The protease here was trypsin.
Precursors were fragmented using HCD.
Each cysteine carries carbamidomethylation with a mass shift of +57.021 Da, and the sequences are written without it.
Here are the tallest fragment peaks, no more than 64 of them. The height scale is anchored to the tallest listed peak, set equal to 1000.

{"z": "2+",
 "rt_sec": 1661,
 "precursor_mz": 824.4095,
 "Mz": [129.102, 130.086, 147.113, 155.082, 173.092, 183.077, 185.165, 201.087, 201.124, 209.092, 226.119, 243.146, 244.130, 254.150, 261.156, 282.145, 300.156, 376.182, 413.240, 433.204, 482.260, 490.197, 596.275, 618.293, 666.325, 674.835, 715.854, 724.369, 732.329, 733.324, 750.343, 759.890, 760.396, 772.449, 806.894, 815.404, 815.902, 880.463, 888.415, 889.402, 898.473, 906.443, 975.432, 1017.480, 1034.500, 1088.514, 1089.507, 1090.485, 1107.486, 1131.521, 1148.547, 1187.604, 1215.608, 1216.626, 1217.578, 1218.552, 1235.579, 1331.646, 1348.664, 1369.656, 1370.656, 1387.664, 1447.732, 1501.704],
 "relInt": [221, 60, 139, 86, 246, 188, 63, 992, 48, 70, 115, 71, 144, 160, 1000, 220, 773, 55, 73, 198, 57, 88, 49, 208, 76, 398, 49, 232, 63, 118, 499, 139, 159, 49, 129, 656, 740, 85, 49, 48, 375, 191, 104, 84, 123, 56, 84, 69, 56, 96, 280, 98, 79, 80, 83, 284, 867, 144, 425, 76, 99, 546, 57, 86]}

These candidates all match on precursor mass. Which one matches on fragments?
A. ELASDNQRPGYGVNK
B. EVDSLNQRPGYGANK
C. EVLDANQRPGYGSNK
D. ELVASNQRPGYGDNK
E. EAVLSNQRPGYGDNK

Answer: E
Match counts for b and y ions: 5 for A, 5 for B, 5 for C, 17 for D and 22 for E.

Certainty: confident, 99%
Peak annotations: 261.156 y2, 201.087 b2, 1235.579 y11, 300.156 b3, 815.902 prec-NH3²⁺, 815.404 prec-H2O²⁺, 1387.664 b13, 750.343 y7, 1348.664 y12, 674.835 y12²⁺, 898.473 b8, 1218.552 y11-NH3, 1148.547 y10, 173.092 a2, 724.369 y13²⁺, 129.102 y1-H2O, 282.145 b3-H2O, 618.293 y11²⁺, 433.204 y4, 906.443 y8, 183.077 b2-H2O, 760.396 y14²⁺ iso1, 1331.646 y12-NH3, 244.130 y2-NH3, 147.113 y1, 759.890 y14²⁺, 1034.500 y9, 1370.656 b13-H2O iso1, 1131.521 y10-NH3, 490.197 int PGYGD, 155.082 int PG, 1501.704 b14, 880.463 b8-H2O, 1017.480 y9-NH3, 1217.578 y11-H2O, 1215.608 b11, 1369.656 b13-H2O, 666.325 y12-NH3²⁺, 413.240 b4, 243.146 y2-H2O, 732.329 y7-H2O, 130.086 y1-NH3, 482.260 b5-H2O, 1447.732 y13, 376.182 y3, 715.854 y13-NH3²⁺, 201.124 int LS